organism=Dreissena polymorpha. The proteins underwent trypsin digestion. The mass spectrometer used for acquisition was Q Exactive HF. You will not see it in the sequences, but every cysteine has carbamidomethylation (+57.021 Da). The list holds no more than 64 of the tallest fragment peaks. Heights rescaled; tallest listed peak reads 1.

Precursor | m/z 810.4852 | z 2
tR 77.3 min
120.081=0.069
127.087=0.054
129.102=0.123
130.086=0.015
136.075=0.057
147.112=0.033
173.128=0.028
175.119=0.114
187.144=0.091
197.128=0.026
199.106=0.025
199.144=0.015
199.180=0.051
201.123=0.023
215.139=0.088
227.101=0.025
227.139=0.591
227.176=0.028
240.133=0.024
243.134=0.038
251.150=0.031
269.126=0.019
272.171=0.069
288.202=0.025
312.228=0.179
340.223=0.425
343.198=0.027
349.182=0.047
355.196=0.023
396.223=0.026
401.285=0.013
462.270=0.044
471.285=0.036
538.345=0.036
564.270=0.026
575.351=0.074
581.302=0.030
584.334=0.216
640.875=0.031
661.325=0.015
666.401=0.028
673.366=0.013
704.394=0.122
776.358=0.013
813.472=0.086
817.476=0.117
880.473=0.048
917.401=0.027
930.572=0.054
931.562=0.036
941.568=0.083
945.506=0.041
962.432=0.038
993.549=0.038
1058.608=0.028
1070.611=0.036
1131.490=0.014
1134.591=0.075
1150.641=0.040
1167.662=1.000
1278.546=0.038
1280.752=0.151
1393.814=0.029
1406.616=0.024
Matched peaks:
y(1) +R: 175.119
y(2) +L: 288.202
y(3) +I: 401.285
y(4) +H: 538.345
y(5) +Q: 666.401
y(6) +F: 813.472
y(7) +K: 941.568
y(7)++: 471.285
y(8) +E: 1070.611
y(9) +P: 1167.662
y(9)++: 584.334
y(10) +I: 1280.752
y(10)++: 640.875
y(11) +I: 1393.814
b(2) +(ac)-AL: 227.139
b(3) +I: 340.223
y(9)-NH3: 1150.641
a(2): 199.144
a(3): 312.228
internal PE-CO: 199.106
internal LI-CO: 199.180
internal PE: 227.101
internal LI: 227.176
internal HI: 251.150
internal PEK: 355.196
immonium F: 120.081
Putative IDs:
* (ac)-ALIIPEKFQHILR (prob. 99%)
Mods: acetylation on the N-terminus; Molecular formula: C77H126N20O18; Mass error: -0.0 ppm; Intensity explained: 67%; Cleavages seen: 11 of 12; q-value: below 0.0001; Protein: Small ribosomal subunit protein uS13 (DPMN_152535, A0A9D4FJ26); Species: Dreissena polymorpha; Precursor neutral mass: 1618.956 Da